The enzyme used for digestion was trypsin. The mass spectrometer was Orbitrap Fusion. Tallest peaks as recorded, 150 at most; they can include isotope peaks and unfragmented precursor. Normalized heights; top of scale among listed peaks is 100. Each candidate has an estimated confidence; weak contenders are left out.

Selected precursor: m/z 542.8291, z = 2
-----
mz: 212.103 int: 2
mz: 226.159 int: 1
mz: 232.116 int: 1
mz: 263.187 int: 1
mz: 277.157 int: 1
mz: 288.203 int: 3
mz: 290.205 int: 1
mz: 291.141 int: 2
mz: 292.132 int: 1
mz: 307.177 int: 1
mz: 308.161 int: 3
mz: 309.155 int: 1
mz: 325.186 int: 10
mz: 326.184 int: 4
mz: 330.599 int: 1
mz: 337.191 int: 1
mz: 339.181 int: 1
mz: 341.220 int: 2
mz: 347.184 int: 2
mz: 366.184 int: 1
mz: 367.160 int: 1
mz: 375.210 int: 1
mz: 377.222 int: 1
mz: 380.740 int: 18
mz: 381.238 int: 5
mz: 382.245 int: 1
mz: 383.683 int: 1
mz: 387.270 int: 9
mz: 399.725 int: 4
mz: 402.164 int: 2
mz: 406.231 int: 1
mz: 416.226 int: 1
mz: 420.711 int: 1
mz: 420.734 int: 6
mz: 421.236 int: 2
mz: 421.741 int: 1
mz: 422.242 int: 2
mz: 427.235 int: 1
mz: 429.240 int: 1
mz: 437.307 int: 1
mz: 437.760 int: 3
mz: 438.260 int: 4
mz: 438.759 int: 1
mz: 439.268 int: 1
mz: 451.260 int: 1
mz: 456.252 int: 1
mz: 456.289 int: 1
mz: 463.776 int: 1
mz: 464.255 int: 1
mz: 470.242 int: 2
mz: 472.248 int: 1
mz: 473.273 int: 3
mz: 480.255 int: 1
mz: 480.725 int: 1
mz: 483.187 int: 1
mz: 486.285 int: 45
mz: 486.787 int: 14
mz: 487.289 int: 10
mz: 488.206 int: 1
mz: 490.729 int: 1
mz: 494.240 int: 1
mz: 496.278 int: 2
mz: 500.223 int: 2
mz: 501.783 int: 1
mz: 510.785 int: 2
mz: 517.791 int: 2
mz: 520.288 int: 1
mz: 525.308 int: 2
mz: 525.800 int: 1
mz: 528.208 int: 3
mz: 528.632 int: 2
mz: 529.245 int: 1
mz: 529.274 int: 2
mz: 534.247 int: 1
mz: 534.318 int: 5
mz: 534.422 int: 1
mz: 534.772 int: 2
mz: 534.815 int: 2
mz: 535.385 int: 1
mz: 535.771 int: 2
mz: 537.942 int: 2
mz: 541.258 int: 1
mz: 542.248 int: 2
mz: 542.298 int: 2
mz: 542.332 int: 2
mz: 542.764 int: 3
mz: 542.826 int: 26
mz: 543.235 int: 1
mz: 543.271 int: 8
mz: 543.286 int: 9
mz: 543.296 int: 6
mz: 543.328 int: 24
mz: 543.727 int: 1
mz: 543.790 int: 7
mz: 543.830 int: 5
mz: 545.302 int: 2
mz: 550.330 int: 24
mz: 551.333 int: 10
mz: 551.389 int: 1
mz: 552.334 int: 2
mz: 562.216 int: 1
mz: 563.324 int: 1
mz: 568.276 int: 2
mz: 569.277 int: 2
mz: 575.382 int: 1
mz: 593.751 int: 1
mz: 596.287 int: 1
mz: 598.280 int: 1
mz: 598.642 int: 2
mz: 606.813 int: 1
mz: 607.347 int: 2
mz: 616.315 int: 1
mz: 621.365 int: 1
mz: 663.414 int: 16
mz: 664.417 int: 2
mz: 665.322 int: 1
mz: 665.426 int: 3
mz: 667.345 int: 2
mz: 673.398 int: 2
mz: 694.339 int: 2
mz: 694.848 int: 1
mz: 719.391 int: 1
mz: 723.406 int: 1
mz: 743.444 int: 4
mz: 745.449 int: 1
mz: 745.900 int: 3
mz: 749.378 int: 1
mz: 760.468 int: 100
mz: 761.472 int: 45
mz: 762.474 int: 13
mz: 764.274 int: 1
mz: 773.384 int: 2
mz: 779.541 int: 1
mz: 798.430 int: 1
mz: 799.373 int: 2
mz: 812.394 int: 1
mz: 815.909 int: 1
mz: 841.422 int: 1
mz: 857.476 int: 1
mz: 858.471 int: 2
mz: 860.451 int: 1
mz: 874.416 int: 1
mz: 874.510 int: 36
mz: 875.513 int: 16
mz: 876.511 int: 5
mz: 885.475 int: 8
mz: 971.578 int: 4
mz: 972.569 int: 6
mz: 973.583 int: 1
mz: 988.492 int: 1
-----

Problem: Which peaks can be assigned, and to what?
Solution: 212.103 int(PN), 288.203 y2, 307.177 b3-H2O, 308.161 b3-NH3, 309.155 int(PNP), 325.186 b3, 380.740 y6++, 387.270 y3, 429.240 y7-NH3++, 437.760 y7++, 473.273 int(PLYV), 486.285 y8++, 486.787 y8++ isotope, 487.289 y8++ 2nd isotope, 534.318 prec-NH3++, 534.815 prec-NH3++ isotope, 542.826 prec++, 550.330 y4, 551.333 y4 isotope, 552.334 y4 2nd isotope, 663.414 y5, 664.417 y5 isotope, 743.444 y6-NH3, 760.468 y6, 761.472 y6 isotope, 762.474 y6 2nd isotope, 857.476 y7-NH3, 874.510 y7, 875.513 y7 isotope, 876.511 y7 2nd isotope, 971.578 y8

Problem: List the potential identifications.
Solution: LPNPLYVIR
ID confidence: confident, 99%

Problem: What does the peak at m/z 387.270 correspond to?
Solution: Ion y3 is the peak at m/z 387.270: the last 3 residues (VIR), charge 1+.

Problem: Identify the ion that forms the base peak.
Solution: m/z 760.468 = y6; the last 6 residues (PLYVIR), charge 1+.

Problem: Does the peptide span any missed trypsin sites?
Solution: No missed sites.

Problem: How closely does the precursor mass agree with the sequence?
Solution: Expected m/z 542.8293; deviation -0.4 ppm.